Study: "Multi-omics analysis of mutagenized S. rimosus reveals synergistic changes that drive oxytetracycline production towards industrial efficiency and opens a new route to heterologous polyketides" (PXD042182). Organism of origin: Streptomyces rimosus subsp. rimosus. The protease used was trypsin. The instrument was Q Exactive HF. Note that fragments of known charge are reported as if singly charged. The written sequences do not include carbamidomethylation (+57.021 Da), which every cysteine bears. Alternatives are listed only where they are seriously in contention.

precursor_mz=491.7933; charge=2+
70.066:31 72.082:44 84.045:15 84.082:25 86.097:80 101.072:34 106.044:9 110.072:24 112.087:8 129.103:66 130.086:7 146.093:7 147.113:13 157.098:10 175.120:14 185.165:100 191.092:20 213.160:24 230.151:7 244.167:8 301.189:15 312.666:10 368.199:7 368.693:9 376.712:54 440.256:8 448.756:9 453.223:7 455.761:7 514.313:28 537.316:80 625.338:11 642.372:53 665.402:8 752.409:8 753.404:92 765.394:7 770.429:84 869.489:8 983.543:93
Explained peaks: 147.11 [y1], 301.19 [y3], 514.31 [y5], 642.37 [y6], 770.43 [y7], 869.49 [y8], 213.16 [b2], 129.10 [y1-H2O], 130.09 [y1-NH3], 625.34 [y6-NH3], 753.40 [y7-NH3], 185.17 [a2], 70.07 [Imm-P], 72.08 [Imm-V], 84.05 [Imm-Q-NH3], 84.08 [Imm-K-NH3], 86.10 [Imm-L/I], 101.07 [Imm-Q], 112.09 [Imm-R-NH3]
Plausible peptides: {"LVQQGRPGK": "secure, 99%"}
PTMs: none | Error: +0.1 ppm | Cleavages seen: 6 of 8 | Protein match: Flavin-dependent thymidylate synthase (thyX, A0ABY3YYY9) | Residues: 146-154 | Observed mass: 981.572 Da | Order not fixed by the main ion series: G5-R6, P7-G8